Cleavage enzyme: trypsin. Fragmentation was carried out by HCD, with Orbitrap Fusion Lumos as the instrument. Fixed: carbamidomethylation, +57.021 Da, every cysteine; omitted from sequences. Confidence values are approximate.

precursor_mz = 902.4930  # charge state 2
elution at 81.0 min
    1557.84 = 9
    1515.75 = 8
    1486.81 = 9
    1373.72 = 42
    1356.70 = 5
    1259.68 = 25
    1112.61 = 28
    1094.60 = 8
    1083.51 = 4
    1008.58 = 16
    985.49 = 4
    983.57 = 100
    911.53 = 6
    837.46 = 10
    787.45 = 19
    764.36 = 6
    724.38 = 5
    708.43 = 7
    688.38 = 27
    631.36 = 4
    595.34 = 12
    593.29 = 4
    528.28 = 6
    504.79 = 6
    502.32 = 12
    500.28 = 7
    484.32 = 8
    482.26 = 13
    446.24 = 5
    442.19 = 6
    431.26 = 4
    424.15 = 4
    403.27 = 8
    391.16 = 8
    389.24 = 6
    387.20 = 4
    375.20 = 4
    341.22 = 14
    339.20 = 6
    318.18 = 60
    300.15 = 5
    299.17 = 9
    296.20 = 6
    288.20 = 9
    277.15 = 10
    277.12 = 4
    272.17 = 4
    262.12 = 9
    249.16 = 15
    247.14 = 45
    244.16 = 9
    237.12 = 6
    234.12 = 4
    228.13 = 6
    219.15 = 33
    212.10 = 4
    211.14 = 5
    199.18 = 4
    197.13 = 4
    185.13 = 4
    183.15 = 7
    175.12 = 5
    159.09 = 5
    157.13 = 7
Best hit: FVAINFEPVVGEILEK
Match confidence: secure
Alternative assignments: none in contention
Mods: none
Molecular formula: C86H134N18O24
Mass error: -5.8 ppm
Share of listed intensity explained: 73%
Cleavages seen: 11 of 15
Order not fixed by the main ion series: F1-V2, P8-V9, L14-K16
Marked peaks: 157.13 [internal AI-CO]; 185.13 [internal AI]; 197.13 [internal PV]; 219.15 [a2]; 228.13 [internal IN]; 234.12 [internal NF-CO]; 247.14 [b2]; 262.12 [internal NF]; 277.12 [internal FE]; 296.20 [internal PVV]; 299.17 [internal AIN]; 300.15 [internal GEI]; 318.18 [b3]; 375.20 [internal INF]; 389.24 [y3]; 391.16 [internal NFE]; 403.27 [a4]; 431.26 [b4]; 446.24 [internal AINF]; 482.26 [internal PVVGE]; 502.32 [y4]; 528.28 [b5-NH3]; 595.34 [internal PVVGEI]; 631.36 [y5]; 688.38 [y6]; 787.45 [y7]; 983.57 [y9]; 1094.60 [y10-H2O]; 1112.61 [y10]; 1259.68 [y11]; 1356.70 [y12-NH3]; 1373.72 [y12]; 1486.81 [y13]; 1557.84 [y14]